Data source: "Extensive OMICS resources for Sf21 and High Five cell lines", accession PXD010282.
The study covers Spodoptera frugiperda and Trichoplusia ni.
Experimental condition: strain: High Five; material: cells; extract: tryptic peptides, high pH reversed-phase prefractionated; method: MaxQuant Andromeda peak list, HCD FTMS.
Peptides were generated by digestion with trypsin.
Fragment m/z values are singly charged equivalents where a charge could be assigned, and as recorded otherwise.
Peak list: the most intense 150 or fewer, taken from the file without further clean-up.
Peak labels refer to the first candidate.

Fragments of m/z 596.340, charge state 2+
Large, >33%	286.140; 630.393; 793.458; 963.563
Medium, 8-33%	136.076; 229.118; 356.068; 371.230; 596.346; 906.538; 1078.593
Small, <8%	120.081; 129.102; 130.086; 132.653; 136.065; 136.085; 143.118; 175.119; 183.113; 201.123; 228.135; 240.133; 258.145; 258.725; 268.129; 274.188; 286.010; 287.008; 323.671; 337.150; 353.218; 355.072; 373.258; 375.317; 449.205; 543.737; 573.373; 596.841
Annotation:
m/z 136.076: imm(Y)
m/z 175.119: y1
m/z 201.123: a2
m/z 229.118: b2
m/z 258.145: a3
m/z 268.129: b3-H2O
m/z 274.188: y2
m/z 286.140: b3
m/z 373.258: y3
m/z 449.205: DGLY internal
m/z 573.373: y5
m/z 630.393: y6
m/z 793.458: y7
m/z 906.538: y8
m/z 963.563: y9
m/z 1078.593: y10
Sequences that fit:
1. LDGLYGSIVVR - 99%
Modifications: none
Elemental formula: C54H90N14O16
Share of listed intensity explained: 78%
Backbone bonds with an ion: 9 of 10
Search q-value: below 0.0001